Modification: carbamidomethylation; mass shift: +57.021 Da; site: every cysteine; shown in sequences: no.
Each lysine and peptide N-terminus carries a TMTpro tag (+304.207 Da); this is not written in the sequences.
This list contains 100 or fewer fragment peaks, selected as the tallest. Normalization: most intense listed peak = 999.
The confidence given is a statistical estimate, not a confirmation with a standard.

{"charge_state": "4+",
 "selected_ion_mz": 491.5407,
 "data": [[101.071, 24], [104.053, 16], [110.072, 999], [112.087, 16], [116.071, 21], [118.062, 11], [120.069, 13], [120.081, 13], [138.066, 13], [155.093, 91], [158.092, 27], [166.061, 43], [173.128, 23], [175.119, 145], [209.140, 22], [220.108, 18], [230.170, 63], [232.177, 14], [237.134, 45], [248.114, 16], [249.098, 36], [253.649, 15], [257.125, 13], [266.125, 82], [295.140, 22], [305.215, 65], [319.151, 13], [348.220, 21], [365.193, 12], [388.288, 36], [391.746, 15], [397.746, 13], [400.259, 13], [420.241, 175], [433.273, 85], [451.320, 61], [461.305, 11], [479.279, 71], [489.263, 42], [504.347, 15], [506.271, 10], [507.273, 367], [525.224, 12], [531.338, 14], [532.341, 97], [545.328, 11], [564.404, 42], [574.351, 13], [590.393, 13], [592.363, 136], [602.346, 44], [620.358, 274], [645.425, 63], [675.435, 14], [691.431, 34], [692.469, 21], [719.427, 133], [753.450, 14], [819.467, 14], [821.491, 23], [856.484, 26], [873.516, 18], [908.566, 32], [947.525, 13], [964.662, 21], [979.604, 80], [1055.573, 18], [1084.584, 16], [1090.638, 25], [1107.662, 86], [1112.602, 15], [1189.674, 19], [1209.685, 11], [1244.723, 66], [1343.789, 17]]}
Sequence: DSIVHQAGMLKR
Assignment confidence: confident, 99%
Other candidates: nothing close
PTMs: only the fixed ones | Elemental formula: C73[13C]14H149N21[15N]4O23S | Theoretical neutral mass: 1962.1330 Da | Precursor error: +0.4 ppm | Protein match: Actin-related protein 2/3 complex subunit 2 (ARPC2, O15144) | Position in protein: 107-118 | Protein's organism: Homo sapiens | Measured neutral mass: 1962.134 Da | Order taken from the database: M9-K11
Assigned peaks: imm Q (101.071) | imm M (104.053) | imm H (110.072) | imm R-NH3 (112.087) | y1-NH3 (158.092) | y1 (175.119) | internal VH-CO (209.140) | internal VH (237.134) | internal QAG (257.125) | internal HQ (266.125) | intact tag (305.215) | internal VHQ (365.193) | b1 (420.241) | a2 (479.279) | b2-H2O (489.263) | b2 (507.273) | y2-NH3 (590.393) | a3 (592.363) | b3-H2O (602.346) | b3 (620.358) | a4 (691.431) | b4 (719.427) | b5 (856.484) | y5 (908.566) | y6 (979.604) | b7 (1055.573) | y7-NH3 (1090.638) | y7 (1107.662) | b8 (1112.602) | y8 (1244.723) | y9 (1343.789)

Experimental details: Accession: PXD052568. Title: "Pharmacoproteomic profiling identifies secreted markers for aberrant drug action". Source organism: Homo sapiens. Sample details: strain: HepaRG. Peptides were produced with trypsin as the protease.